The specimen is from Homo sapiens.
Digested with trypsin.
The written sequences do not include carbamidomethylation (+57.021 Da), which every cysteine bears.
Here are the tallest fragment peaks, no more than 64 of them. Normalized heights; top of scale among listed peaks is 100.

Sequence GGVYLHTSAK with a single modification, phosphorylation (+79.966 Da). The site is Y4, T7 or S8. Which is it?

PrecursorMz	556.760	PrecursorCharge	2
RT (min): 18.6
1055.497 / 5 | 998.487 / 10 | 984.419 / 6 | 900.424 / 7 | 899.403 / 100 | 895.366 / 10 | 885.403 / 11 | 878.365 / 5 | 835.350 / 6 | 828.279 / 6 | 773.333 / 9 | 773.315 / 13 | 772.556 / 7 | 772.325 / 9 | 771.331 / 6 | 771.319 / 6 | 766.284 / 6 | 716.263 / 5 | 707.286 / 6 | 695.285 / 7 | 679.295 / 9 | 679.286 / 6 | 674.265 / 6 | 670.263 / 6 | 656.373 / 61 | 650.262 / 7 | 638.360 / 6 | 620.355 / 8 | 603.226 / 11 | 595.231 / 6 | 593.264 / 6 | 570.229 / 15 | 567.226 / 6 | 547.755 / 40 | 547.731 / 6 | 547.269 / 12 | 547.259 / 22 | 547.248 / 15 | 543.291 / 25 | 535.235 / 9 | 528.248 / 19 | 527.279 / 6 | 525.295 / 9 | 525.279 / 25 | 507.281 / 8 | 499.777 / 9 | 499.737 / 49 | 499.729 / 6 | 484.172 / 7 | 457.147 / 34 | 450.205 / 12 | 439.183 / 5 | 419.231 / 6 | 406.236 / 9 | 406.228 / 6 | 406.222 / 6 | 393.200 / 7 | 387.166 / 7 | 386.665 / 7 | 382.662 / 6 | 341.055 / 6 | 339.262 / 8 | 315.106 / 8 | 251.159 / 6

Evidence: b4 at 457.147, y5 at 543.291 and y6 at 656.373. Fits Y4. Does not fit T7. b4 at 457.147, y5 at 543.291 and y6 at 656.373: consistent with Y4, not with S8. The modification is on Y4: GGVY[Phospho]LHTSAK.

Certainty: near certain
Assignments:
406.23 y4
439.18 b8-H2O++
450.21 y7++
457.15 b4
499.74 y8++
525.28 y5-H2O
528.25 y9++
543.29 y5
547.76 precursor-H2O++
570.23 b5
595.23 internal-Y[Phospho]LHT
638.36 y6-H2O
656.37 y6
679.30 a6
707.29 b6
895.37 b8
899.40 y7
998.49 y8
1055.50 y9